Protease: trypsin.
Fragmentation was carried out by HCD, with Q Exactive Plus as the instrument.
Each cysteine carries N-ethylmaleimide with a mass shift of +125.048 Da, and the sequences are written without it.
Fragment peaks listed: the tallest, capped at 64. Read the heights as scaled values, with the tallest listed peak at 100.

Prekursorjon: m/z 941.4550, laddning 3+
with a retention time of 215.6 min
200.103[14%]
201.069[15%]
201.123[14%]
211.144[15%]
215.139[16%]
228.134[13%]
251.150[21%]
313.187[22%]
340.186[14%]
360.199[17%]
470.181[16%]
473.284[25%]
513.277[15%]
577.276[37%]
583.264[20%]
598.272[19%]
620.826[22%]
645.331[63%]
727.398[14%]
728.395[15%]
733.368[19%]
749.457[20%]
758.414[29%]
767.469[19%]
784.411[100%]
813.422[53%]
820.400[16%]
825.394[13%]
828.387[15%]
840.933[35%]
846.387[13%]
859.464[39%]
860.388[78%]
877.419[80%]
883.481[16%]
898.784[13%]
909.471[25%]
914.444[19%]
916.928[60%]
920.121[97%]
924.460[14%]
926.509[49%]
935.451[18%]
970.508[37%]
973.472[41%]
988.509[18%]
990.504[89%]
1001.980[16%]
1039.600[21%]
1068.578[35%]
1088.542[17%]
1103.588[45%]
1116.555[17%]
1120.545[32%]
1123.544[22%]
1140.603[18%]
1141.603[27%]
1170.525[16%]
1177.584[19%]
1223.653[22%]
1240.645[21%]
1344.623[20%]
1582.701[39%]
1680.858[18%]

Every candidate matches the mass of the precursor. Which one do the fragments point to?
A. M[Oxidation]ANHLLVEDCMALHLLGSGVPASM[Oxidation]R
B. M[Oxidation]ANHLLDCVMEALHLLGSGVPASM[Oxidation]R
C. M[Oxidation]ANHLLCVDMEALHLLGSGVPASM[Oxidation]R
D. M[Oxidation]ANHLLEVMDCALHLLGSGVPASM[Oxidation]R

Option D: M[Oxidation]ANHLLEVMDCALHLLGSGVPASM[Oxidation]R.

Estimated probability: 99%
Assigned peaks: 201.069: b2-H2O+; 470.181: b4+; 513.277: y5-CH4SO+; 577.276: y5+; 583.264: b5+; 620.826: y12++; 733.368: y7+; 813.422: y9-CH4SO+; 820.400: y8+; 825.394: b7+; 860.388: b14++; 877.419: y9+; 916.928: b15++; 920.121: p-CH4SO+++; 924.460: b8+; 926.509: y10-CH4SO+; 935.451: p-H2O+++; 973.472: b16++; 990.504: y10+; 1001.980: b17++; 1088.542: y20-CH4SO++; 1103.588: y11+; 1120.545: y20++; 1123.544: b20++; 1170.525: b10+; 1240.645: y12+; 1582.701: b13+